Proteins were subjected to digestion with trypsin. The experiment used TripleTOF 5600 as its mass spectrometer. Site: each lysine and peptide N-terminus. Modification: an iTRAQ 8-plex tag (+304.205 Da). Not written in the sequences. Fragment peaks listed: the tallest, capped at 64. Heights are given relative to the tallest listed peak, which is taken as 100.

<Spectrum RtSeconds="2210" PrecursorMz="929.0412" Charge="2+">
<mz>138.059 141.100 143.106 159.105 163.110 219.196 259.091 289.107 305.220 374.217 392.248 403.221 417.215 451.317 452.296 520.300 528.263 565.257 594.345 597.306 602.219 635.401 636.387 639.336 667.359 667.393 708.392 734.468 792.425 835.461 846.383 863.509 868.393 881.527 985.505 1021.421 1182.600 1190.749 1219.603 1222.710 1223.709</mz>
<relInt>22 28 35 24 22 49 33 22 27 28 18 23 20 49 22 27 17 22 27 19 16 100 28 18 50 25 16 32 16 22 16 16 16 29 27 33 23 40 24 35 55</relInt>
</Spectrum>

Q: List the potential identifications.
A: SQFPVLFVPSK
Confidence: firm

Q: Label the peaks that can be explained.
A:
y1+	451.317
y3+	635.401
y4+	734.468
y5+	881.527
y8+	1190.749
b1+	392.248
b2+	520.300
b3+	667.359
b5+	863.509
b8+	1222.710

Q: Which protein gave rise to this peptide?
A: Protein SSUH2 homolog (Ahy_B04g072524, A0A444ZN52), residues 175 to 185 (shared; other genes: 1).

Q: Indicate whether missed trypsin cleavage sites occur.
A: No.